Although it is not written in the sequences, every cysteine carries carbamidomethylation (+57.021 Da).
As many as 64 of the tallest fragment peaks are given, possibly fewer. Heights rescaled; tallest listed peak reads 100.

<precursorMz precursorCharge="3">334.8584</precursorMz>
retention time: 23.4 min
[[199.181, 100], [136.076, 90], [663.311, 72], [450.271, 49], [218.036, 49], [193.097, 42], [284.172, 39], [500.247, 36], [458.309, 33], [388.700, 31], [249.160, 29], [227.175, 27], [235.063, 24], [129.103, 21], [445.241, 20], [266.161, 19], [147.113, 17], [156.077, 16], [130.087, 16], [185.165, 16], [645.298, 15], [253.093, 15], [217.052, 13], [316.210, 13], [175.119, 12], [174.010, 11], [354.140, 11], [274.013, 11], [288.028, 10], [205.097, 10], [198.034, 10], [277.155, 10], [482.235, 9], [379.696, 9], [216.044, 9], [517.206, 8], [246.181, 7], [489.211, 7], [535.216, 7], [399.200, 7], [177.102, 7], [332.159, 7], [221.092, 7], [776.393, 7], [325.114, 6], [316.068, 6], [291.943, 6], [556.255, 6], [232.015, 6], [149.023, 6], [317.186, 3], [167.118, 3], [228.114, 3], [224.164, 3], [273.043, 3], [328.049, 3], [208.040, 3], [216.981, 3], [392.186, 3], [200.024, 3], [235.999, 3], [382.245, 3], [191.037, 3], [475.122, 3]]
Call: LLIYTDHK (0.99)
PTMs: none | Elemental formula: C47H75N11O13 | Monoisotopic mass: 1001.5546 Da | Precursor mass error: -1.2 ppm | Bonds covered: 7 of 7 | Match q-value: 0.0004 | Protein match: RCR-type E3 ubiquitin transferase (DDB_G0284853, Q54P29) | Residues: 1934-1941 | Species: Dictyostelium discoideum | Neutral mass: 1001.553 Da | Order taken from the database: none
Fragment annotation: 147.113 -> y_1, 284.172 -> y_2, 399.200 -> y_3, 500.247 -> y_4, 663.311 -> y_5, 332.159 -> y_5++, 776.393 -> y_6, 388.700 -> y_6++, 445.241 -> y_7++, 227.175 -> b_2, 129.103 -> y_1-H2O, 130.087 -> y_1-NH3, 266.161 -> y_2-H2O, 482.235 -> y_4-H2O, 645.298 -> y_5-H2O, 379.696 -> y_6-H2O++, 199.181 -> a_2, 249.160 -> int. IY-CO, 253.093 -> int. DH, 277.155 -> int. IY, 354.140 -> int. TDH, 517.206 -> int. YTDH, 136.076 -> imm(Y)

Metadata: Species: Dictyostelium discoideum. Conditions of this sample: strain: AX3; genotype: wild type; treatment: immunoprecipitation with anti-O-Ser-fucose antibody; extract: anti-FOS immunoprecipitate. The digest was prepared with trypsin. Note that the data were acquired on Q Exactive Plus with HCD fragmentation.